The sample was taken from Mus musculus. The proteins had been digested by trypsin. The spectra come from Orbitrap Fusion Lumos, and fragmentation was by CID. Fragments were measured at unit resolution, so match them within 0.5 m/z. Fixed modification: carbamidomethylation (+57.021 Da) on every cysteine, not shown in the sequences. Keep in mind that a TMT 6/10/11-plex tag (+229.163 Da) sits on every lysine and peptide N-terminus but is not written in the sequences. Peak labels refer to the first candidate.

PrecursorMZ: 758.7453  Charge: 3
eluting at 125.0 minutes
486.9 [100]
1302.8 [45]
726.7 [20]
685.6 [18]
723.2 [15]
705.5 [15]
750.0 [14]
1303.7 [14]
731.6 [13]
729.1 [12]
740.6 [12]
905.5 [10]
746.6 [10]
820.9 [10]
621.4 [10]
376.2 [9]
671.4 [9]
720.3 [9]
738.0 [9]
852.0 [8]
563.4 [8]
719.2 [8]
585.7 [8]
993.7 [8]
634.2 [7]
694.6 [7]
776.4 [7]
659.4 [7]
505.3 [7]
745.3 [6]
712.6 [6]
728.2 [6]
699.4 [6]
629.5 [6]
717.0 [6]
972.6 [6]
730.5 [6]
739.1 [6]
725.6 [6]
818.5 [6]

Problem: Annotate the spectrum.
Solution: b6^2 486.9; y5 563.4; b8^2 585.7; b9^2 621.4; y6 634.2; b10^2 685.6; y7 705.5; b11-H2O^2 or b11-NH3^2 720.3; b11^2 729.1; b12-H2O^2 776.4; y8 818.5; b13^2 820.9; y9 905.5; b6 972.6; y13 1302.8; y13 M+1 1303.7

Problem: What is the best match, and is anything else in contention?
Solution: LRETQDPTAQSLAASLSTR, 99%

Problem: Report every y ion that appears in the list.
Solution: y5, y6, y7, y8, y9 and y13.

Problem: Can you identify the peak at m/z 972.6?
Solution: The identity of the m/z 972.6 peak is b6: the first 6 residues (LRETQD), charge 1+.

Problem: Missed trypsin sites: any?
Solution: 1 left uncut: after R2.

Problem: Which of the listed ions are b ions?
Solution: b6, b8, b9, b10, b11 and b13.